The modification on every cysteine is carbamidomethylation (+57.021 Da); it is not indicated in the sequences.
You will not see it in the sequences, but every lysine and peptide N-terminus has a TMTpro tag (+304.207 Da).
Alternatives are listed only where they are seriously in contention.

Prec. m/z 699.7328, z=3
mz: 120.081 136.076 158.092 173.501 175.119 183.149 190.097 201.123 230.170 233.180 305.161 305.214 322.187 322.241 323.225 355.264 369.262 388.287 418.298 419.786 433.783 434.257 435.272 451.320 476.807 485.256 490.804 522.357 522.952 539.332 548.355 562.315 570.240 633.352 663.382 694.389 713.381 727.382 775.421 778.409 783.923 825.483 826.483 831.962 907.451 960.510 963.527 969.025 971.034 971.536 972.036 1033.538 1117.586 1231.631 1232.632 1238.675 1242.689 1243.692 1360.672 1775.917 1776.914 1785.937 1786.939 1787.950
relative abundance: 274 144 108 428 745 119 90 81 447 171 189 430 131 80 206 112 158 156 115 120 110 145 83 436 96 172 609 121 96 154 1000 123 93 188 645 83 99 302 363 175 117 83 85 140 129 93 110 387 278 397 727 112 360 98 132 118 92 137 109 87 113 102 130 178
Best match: KENPIEDDLIFR
Probability: 0.99
PTMs: only the fixed ones
Theoretical neutral mass: 2096.1763 Da
Precursor mass error: +0.1 ppm
Bonds covered: 11 of 11
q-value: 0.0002
Protein: Tripartite motif-containing protein 2 (Trim2, D3ZQG6)
Location: 464-475
Order taken from the database: none
Peaks accounted for: 175.119 y1, 322.187 y2, 435.272 y3, 548.355 y4, 663.382 y5, 778.409 y6, 907.451 y7, 1117.586 y9, 1231.631 y10, 1360.672 y11, 369.262 b1(2+), 433.783 b2(2+), 490.804 b3(2+), 539.332 b4(2+), 775.421 b8(2+), 831.962 b9(2+), 158.092 y1-17, 305.161 y2-17, 570.240 int(PIEDD), 120.081 F immonium, 305.214 whole tag, 1232.632 y10 isotope

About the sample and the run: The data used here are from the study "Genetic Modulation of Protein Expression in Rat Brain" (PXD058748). Derived from Rattus norvegicus. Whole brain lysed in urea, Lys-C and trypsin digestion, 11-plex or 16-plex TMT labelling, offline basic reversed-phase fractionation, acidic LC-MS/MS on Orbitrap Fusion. Digest: trypsin. The measurements used Orbitrap Fusion as the mass spectrometer and HCD for fragmentation.